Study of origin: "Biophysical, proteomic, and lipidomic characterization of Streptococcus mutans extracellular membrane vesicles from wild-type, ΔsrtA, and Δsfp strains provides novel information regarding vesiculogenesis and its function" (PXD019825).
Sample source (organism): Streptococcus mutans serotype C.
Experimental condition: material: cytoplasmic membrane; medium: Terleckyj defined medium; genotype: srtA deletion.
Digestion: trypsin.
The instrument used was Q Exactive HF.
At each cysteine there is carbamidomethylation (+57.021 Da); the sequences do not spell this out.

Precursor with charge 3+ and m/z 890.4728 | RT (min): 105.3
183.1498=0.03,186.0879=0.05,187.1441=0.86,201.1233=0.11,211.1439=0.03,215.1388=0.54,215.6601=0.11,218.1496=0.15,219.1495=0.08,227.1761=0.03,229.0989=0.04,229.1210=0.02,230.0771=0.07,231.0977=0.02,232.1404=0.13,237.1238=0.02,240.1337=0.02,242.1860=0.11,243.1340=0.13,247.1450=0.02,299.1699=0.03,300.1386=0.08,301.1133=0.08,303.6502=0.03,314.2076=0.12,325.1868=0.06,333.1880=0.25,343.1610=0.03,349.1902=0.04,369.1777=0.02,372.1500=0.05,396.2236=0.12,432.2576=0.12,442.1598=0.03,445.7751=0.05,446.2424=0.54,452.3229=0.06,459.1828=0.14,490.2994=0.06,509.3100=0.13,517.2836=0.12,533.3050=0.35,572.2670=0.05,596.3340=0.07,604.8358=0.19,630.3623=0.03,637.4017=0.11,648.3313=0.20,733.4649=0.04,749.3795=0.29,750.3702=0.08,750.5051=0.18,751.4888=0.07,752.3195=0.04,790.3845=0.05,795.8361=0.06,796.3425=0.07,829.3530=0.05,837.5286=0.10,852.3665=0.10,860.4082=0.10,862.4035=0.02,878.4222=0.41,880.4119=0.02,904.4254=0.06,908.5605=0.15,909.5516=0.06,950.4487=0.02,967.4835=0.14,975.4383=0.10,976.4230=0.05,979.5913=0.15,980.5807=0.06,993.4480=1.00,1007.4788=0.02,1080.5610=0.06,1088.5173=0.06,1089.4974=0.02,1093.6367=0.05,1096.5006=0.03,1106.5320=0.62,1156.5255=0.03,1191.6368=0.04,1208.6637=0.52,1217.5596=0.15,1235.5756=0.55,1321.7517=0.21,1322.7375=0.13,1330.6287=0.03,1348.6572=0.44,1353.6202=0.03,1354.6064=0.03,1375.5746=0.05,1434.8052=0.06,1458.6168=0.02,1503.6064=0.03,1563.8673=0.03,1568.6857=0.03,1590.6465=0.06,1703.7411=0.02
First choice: KLPINAISAANDILEIDETDTVTGR
Assignment confidence: 99%
Chemical formula: C114H193N31O42 | Monoisotopic mass: 2668.3919 Da | Precursor mass error: +1.7 ppm | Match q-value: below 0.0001 | Protein: Glucose-1-phosphate adenylyltransferase subunit GlgD (glgD, A0AAX1K3I5) | Position in protein: 153-177 | Residues whose order the peaks leave open: K1-L2, P3-I4, N5-A6, I7-A9, G24-R25
Assigned peaks: 183.1498 internal LP-CO; 186.0879 internal NA; 201.1233 internal IS; 211.1439 internal LP; 215.1388 internal LE-CO; 218.1496 b4-NH3(2+); 227.1761 internal IL; 230.0771 internal ND; 231.0977 internal ET; 232.1404 y2; 242.1860 b2; 243.1340 internal LE; 299.1699 internal INA; 301.1133 internal AND; 325.1868 internal PIN; 333.1880 y3; 343.1610 internal NDI; 372.1500 internal AAND; 396.2236 internal PINA; 432.2576 y4; 445.7751 b9-H2O(2+); 452.3229 b4; 490.2994 b10(2+); 509.3100 internal PINAI; 533.3050 y5; 604.8358 b12(2+); 637.4017 b6; 648.3313 y6; 733.4649 b7-NH3; 749.3795 y7; 860.4082 y8-H2O; 878.4222 y8; 908.5605 b9; 975.4383 y9-H2O; 976.4230 y9-NH3; 979.5913 b10; 993.4480 y9; 1088.5173 y10-H2O; 1089.4974 y10-NH3; 1093.6367 b11; 1106.5320 y10; 1191.6368 b12-NH3; 1208.6637 b12; 1217.5596 y11-H2O; 1235.5756 y11; 1321.7517 b13; 1348.6572 y12; 1563.8673 b15